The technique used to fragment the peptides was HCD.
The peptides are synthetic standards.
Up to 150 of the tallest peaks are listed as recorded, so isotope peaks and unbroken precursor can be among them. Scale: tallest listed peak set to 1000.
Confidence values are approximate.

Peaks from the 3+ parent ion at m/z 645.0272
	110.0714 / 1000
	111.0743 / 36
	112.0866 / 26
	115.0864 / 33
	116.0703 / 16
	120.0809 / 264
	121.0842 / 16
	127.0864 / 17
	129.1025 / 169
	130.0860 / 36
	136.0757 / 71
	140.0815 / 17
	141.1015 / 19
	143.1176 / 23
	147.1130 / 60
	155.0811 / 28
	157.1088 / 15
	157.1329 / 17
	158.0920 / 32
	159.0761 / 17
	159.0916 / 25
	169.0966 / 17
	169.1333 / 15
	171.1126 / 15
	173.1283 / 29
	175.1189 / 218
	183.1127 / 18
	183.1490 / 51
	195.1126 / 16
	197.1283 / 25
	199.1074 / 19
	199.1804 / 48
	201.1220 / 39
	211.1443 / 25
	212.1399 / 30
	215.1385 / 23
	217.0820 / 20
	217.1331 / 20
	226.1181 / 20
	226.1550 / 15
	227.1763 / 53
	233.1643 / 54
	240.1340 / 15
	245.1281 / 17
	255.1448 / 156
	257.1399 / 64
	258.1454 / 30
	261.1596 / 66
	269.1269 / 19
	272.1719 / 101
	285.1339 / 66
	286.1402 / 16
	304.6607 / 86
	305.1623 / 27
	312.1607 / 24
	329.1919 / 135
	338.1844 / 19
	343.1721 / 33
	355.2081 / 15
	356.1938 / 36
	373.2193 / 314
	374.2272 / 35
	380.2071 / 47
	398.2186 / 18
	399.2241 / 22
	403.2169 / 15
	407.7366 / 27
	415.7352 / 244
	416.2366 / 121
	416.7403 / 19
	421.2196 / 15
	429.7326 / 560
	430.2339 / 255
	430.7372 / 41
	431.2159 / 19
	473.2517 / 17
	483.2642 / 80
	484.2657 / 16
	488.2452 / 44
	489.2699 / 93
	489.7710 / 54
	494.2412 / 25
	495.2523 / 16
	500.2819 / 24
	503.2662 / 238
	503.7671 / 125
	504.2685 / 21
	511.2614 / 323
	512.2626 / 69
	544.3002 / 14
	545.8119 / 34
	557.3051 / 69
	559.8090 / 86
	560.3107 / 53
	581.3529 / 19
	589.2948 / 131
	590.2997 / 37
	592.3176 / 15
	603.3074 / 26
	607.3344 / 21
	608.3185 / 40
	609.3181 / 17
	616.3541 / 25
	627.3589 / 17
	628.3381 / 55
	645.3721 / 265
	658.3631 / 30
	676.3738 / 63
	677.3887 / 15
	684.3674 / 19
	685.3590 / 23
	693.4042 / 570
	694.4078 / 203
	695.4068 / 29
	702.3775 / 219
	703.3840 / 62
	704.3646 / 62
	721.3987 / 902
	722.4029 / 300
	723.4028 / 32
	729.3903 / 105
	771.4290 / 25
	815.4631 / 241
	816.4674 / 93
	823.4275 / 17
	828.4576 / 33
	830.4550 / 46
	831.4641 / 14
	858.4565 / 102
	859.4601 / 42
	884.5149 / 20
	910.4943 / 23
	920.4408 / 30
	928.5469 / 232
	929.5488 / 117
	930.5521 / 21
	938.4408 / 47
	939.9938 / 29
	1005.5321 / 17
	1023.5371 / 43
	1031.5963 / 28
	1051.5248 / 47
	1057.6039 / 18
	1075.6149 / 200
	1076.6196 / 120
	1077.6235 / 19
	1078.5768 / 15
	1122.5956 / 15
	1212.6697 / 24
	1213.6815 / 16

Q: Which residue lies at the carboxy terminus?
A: The residue is arginine (R).

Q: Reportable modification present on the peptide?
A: The answer is no.

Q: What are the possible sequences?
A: REGPAPLHFLLLTDTPR (prob. 0.99)

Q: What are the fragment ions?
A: 175.1189: y1 | 272.1719: y2 | 373.2193: y3 | 488.2452: y4 | 589.2948: y5 | 702.3775: y6 | 815.4631: y7 | 928.5469: y8 | 1075.6149: y9 | 1212.6697: y10 | 343.1721: b3 | 511.2614: b5 | 608.3185: b6 | 304.6607: b6++ | 721.3987: b7 | 858.4565: b8 | 429.7326: b8++ | 1005.5321: b9 | 503.2662: b9++ | 559.8090: b10++ | 616.3541: b11++ | 157.1088: y1-H2O | 158.0920: y1-NH3 | 255.1448: y2-NH3 | 355.2081: y3-H2O | 356.1938: y3-NH3 | 684.3674: y6-H2O | 1057.6039: y9-H2O | 269.1269: b2-NH3 | 421.2196: b8-NH3++ | 483.2642: a5 | 693.4042: a7 | 127.0864: GP-CO internal | 141.1015: PA-CO internal | 155.0811: GP internal | 169.0966: PA internal | 171.1126: TP-CO internal | 183.1490: PL-CO internal | 197.1283: LT-H2O internal | 199.1074: TP internal | 199.1804: LL-CO internal | 211.1443: PL internal | 215.1385: LT internal | 217.0820: TD internal | 226.1181: GPA internal | 227.1763: LL internal | 233.1643: FL-CO internal | 257.1399: HF-CO internal | 261.1596: FL internal | 285.1339: HF internal | 398.2186: LHF internal | 431.2159: LTDT internal | 110.0714: imm(H) | 112.0866: imm(R-NH3) | 120.0809: imm(F) | 111.0743: imm(H) M+1 | 121.0842: imm(F) M+1 | 286.1402: HF internal M+1 | 305.1623: b6++ M+1 | 430.2339: b8++ M+1 | 430.7372: b8++ M+2 | 484.2657: a5 M+1 | 503.7671: b9++ M+1 | 504.2685: b9++ M+2 | 512.2626: b5 M+1 | 560.3107: b10++ M+1 | 590.2997: y5 M+1 | 609.3181: b6 M+1 | 694.4078: a7 M+1 | 695.4068: a7 M+2 | 703.3840: y6 M+1 | 722.4029: b7 M+1 | 723.4028: b7 M+2 | 816.4674: y7 M+1 | 859.4601: b8 M+1 | 929.5488: y8 M+1 | 930.5521: y8 M+2 | 1076.6196: y9 M+1 | 1077.6235: y9 M+2 | 1213.6815: y10 M+1

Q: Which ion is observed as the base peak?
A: mz=110.0714; ion=imm(H); description=the immonium ion of histidine